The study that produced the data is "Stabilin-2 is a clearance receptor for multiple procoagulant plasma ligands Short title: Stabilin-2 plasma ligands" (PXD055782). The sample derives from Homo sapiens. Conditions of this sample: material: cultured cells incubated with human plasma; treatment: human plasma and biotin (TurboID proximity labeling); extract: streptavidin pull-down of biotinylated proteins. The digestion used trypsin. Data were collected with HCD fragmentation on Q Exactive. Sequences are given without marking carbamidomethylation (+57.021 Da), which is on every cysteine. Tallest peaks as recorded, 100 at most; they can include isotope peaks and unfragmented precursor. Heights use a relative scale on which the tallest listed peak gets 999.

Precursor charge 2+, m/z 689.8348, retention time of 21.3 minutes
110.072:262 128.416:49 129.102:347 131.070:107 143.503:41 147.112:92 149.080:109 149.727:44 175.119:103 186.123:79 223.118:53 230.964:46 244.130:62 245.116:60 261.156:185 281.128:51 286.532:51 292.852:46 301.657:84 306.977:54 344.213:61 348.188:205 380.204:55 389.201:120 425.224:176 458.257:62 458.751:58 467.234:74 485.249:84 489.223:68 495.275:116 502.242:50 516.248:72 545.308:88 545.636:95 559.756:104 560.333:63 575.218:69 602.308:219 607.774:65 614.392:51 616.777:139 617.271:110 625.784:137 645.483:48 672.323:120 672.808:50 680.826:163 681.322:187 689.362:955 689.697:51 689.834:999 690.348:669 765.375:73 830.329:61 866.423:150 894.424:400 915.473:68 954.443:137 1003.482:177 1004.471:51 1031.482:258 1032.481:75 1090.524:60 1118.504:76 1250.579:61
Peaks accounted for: y1 +K (147.112), y2 +N (261.156), y3 +S (348.188), y4 +H (485.249), y8 (954.443), b5 (425.224), b8 +PGW (765.375), b9 +E (894.424), b10 +H (1031.482), b10(2+) (516.248), b11 +S (1118.504), b11(2+) (559.756), b12(2+) +N (616.777), y1-H2O (129.102), y2-NH3 (244.130), y4-H2O (467.234), b12-H2O(2+) (607.774), a9 (866.423), a10 (1003.482), a11 (1090.524), precursor-H2O(2+) (680.826), precursor-NH3(2+) (681.322), precursor(2+) (689.834), Imm-H (110.072), b10 13C (1032.481)
Interpretation: PGGGRPGWEHSNK
Chance of being right: 99%
Monoisotopic mass: 1377.6538 Da
Precursor error: +0.9 ppm
Matched intensity: 50%
Backbone bonds with an ion: 6 of 12
Source protein: E3 ubiquitin-protein ligase RBBP6 (RBBP6, Q7Z6E9)